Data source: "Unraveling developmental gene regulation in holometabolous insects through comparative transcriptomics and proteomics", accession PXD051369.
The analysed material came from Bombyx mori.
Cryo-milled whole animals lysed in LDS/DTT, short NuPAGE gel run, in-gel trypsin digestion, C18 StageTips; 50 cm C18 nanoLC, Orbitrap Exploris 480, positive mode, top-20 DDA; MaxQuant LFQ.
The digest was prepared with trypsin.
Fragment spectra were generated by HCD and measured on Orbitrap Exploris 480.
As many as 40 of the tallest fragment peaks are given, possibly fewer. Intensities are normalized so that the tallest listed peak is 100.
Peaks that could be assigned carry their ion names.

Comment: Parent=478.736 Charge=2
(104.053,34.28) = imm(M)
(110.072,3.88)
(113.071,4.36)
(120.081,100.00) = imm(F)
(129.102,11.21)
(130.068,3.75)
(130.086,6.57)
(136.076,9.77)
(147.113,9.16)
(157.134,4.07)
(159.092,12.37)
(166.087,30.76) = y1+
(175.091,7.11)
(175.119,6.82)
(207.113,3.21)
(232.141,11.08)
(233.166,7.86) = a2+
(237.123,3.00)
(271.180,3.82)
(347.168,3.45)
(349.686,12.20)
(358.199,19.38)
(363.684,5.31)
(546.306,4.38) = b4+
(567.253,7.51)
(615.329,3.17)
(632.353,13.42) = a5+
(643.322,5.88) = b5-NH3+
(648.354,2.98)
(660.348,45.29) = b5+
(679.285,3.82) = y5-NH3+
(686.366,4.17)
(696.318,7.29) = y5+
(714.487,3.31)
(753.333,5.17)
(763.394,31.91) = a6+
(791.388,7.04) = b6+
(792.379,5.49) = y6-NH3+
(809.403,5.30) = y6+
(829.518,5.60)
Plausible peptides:
#1 FLRENMF, probability 0.99
Order not shown by the fragments: R3-E4